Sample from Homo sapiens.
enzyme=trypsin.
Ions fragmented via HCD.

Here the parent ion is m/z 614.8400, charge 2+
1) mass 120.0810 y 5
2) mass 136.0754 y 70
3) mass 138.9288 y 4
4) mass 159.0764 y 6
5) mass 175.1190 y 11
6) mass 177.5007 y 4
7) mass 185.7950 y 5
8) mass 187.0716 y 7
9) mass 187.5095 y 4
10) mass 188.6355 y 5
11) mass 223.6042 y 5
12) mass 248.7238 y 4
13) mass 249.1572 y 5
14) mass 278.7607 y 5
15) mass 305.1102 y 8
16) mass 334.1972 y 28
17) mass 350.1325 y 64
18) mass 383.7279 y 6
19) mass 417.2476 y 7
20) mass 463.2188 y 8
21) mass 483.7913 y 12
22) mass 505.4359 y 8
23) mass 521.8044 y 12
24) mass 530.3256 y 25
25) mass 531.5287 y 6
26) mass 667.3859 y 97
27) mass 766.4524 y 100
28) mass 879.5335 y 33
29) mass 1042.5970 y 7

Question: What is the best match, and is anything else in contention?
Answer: {"DAYLVHLIQ(+0.98)R": "firm, 99%"}

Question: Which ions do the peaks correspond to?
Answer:
mz,ion
766.4524,y(6)
667.3859,y(5)
136.0754,immonium Y
350.1325,b(3)
879.5335,y(7)
334.1972,y(5)++
530.3256,y(4)
521.8044,y(8)++
175.1190,y(1)
463.2188,b(4)
1042.5970,y(8)
187.0716,b(2)
417.2476,y(3)
383.7279,y(6)++
159.0764,a(2)

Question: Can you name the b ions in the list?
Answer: b2, b3 and b4.

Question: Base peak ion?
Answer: You are looking at y(6) at m/z 766.4524, which corresponds to the last 6 residues (VHLIQR), charge 1+.

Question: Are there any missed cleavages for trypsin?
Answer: No site was missed.